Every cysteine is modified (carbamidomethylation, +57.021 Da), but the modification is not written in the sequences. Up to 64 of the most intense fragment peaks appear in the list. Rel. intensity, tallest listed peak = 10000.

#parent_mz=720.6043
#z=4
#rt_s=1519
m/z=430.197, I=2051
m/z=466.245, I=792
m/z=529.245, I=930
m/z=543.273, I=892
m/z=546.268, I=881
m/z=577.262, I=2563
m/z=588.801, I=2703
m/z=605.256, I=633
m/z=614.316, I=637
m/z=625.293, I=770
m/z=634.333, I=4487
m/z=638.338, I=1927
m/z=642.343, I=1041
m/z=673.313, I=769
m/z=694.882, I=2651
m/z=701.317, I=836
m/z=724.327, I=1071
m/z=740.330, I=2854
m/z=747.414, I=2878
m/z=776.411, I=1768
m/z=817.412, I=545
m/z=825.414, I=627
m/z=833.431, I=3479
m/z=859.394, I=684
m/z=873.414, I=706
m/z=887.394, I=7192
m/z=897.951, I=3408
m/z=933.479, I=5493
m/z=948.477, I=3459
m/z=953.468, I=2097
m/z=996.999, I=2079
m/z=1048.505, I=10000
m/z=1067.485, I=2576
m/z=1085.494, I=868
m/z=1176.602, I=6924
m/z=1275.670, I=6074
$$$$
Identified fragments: 430.197 internal KGED, 466.245 y3, 546.268 y4-NH3, 588.801 y10(2+), 605.256 internal PTENY, 625.293 b5, 634.333 y5, 638.338 y11(2+), 694.882 y12(2+), 740.330 b6, 747.414 y6, 776.411 y13(2+), 833.431 y14(2+), 859.394 a7, 887.394 b7, 897.951 y15(2+), 933.479 y8, 948.477 y16(2+), 996.999 y17(2+), 1048.505 y9, 1067.485 b9-H2O, 1085.494 b9, 1176.602 y10, 1275.670 y11
Possible identities:
1. YFKGEDFPTENYIVKDGELAPQYR	confident, 99%
PTMs: none
Formula: C133H191N31O41
Monoisotopic mass: 2878.3814 Da
Mass error: +2.3 ppm
Bonds covered: 15 of 23
Measured neutral mass: 2878.388 Da

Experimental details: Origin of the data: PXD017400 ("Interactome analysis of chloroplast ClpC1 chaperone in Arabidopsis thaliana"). Biological source: Arabidopsis thaliana. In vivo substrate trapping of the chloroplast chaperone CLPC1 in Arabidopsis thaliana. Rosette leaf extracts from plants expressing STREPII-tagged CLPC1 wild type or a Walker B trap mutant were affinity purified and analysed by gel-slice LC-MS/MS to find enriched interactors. Sample details: material: rosette leaf, StrepTactin affinity eluate. The proteins were cleaved with trypsin. Analysis was carried out on Q Exactive.